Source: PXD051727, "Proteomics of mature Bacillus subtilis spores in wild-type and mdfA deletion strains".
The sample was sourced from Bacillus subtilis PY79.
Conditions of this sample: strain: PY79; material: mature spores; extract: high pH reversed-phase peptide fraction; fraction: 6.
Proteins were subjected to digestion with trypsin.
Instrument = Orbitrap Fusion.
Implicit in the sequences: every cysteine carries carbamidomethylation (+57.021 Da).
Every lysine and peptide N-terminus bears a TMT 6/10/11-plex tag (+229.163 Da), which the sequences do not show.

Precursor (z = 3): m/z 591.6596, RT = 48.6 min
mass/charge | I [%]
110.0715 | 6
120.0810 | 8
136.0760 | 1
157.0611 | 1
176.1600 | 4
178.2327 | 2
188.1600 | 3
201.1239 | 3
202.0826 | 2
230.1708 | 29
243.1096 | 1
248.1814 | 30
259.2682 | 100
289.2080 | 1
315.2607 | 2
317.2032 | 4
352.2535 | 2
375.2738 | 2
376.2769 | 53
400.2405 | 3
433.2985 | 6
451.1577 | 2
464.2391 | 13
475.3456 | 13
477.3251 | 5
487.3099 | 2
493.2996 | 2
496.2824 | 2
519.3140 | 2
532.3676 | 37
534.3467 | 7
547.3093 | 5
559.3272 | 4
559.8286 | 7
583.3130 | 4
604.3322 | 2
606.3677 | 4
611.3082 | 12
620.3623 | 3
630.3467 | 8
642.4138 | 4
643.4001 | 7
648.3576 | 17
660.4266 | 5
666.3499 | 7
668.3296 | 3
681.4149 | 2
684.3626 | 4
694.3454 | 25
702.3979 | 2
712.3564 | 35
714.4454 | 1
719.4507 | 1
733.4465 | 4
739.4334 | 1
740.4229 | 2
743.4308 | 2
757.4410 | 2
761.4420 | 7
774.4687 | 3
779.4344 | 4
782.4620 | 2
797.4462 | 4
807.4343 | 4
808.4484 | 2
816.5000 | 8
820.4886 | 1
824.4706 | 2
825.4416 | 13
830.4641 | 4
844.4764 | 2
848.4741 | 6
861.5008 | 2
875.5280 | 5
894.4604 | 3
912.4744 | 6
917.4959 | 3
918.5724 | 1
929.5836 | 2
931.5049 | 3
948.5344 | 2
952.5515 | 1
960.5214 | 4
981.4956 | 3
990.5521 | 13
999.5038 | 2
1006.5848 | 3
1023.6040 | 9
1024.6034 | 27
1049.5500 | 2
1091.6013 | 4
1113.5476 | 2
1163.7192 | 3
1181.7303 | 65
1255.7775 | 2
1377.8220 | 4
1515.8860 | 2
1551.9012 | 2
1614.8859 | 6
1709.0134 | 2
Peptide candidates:
* SM(ox)FTISSNQGVK	99%
Mods: oxidation on M2
Formula: C71[13C]8H131N17[15N]2O24S
Monoisotopic mass: 1771.9544 Da
Bond coverage: 11 of 11
Source protein: HTH-type transcriptional regulator CysL (cysL, P39647)
Location: 217-228
Measured neutral mass: 1771.957 Da
Peaks accounted for: [(120.0810, "imm(F)"), (230.1708, "cleaved tag"), (289.2080, "a1"), (317.2032, "b1"), (376.2769, "y1"), (400.2405, "b2-CH4SO"), (464.2391, "b2"), (475.3456, "y2"), (532.3676, "y3"), (547.3093, "b3-CH4SO"), (583.3130, "a3"), (611.3082, "b3"), (642.4138, "y4-H2O"), (643.4001, "y4-NH3"), (648.3576, "b4-CH4SO"), (660.4266, "y4"), (684.3626, "a4"), (694.3454, "b4-H2O"), (712.3564, "b4"), (757.4410, "y5-NH3"), (761.4420, "b5-CH4SO"), (774.4687, "y5"), (797.4462, "a5"), (807.4343, "b5-H2O"), (825.4416, "b5"), (844.4764, "y6-NH3"), (848.4741, "b6-CH4SO"), (861.5008, "y6"), (894.4604, "b6-H2O"), (912.4744, "b6"), (931.5049, "y7-NH3"), (948.5344, "y7"), (981.4956, "b7-H2O"), (999.5038, "b7"), (1049.5500, "b8-CH4SO"), (1113.5476, "b8")]